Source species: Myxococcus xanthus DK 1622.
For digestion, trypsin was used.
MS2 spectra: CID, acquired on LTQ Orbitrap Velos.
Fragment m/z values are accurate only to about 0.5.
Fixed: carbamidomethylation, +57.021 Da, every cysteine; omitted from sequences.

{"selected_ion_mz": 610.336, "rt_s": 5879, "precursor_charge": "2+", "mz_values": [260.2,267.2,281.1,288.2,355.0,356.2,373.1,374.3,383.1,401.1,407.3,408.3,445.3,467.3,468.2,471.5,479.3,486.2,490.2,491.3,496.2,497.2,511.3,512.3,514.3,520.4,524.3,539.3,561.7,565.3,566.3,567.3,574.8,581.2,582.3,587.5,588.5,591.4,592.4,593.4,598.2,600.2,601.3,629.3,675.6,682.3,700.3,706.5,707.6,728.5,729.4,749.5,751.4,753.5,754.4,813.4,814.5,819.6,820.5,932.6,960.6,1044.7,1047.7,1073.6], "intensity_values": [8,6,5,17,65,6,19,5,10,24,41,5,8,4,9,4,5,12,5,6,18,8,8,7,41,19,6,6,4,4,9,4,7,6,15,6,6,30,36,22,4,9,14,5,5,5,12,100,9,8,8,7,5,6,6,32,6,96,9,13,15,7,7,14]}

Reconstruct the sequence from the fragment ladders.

Precursor neutral mass is 1218.657 Da (m/z 610.336, charge state 2+).

y series, reading in from the C-terminus, initial value water plus a proton (19.018):
y2 260.2: +241.2 = maybe K/Q + L/I; order not shown
y3 407.3: +147.1 = F
y4 520.4: +113.1 = L/I
y5 591.4: +71.0 = A
y6 706.5: +115.1 = D
y7 819.6: +113.1 = L/I
y8 932.6: +113.0 = L/I
y9 1047.7: +115.1 = D
Last y ion to whole peptide (MH+): 172.0 = maybe A + T, or D + G; order not shown

b ladder (N-terminus first), start = proton (1.007):
b ion 288.2: +287.2 = maybe M + R, or T + W; order not shown
b ion 401.1: +112.9 = L/I
b ion 514.3: +113.2 = L/I
b ion 629.3: +115.0 = D
b ion 700.3: +71.0 = A
b ion 813.4: +113.1 = L/I
b ion 960.6: +147.2 = F
b ion 1073.6: +113.0 = L/I
End of the b ladder to MH+ - H2O: 128.1 = K/Q

Sequence with mass gaps: {172.0}DLLDALFL(K/Q). L stands for leucine or isoleucine, which have the same mass.

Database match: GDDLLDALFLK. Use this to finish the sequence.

- GD: calculated 172.048, observed 172.0
Peptide mass: 1218.650 Da (calculated).

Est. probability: 99%
Annotation: 706.5 [y(6)]; 819.6 [y(7)]; 514.3 [b(5)]; 407.3 [y(3)]; 813.4 [b(8)]; 591.4 [y(5)]; 401.1 [b(4)]; 520.4 [y(4)]; 373.1 [a(4)]; 496.2 [b(5)-18]; 288.2 [b(3)]; 960.6 [b(9)]; 1073.6 [b(10)]; 932.6 [y(8)]; 700.3 [b(7)]; 383.1 [b(4)-18]; 820.5 [y(7) M+1]; 707.6 [y(6) M+1]; 260.2 [y(2)]; 1047.7 [y(9)]; 524.3 [y(9)^2+]; 814.5 [b(8) M+1]; 629.3 [b(6)]; 408.3 [y(3) M+1]; 682.3 [b(7)-18]